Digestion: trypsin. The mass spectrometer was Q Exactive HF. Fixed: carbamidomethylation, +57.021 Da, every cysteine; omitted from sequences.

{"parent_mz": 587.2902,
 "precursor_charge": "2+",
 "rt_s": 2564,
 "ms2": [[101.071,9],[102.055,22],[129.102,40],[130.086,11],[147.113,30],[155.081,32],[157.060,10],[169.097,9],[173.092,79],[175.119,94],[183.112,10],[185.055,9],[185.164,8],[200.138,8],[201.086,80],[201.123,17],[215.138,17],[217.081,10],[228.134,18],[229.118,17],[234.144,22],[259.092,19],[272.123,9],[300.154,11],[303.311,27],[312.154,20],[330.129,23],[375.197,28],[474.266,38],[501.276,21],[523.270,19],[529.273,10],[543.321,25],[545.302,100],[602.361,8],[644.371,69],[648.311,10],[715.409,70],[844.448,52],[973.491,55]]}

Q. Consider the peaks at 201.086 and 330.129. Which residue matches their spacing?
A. For a gap of 129.043, the match is glutamate (E), with residue mass 129.043.

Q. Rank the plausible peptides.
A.
1. AEEEAVAVAER - confident, 99%

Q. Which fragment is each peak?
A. 175.119 y1 +R | 375.197 y3 +AE | 474.266 y4 +V | 545.302 y5 +A | 644.371 y6 +V | 715.409 y7 +A | 844.448 y8 +E | 973.491 y9 +E | 201.086 b2 +AE | 330.129 b3 +E | 173.092 a2 | 259.092 internal EE | 300.154 internal EAV | 102.055 imm E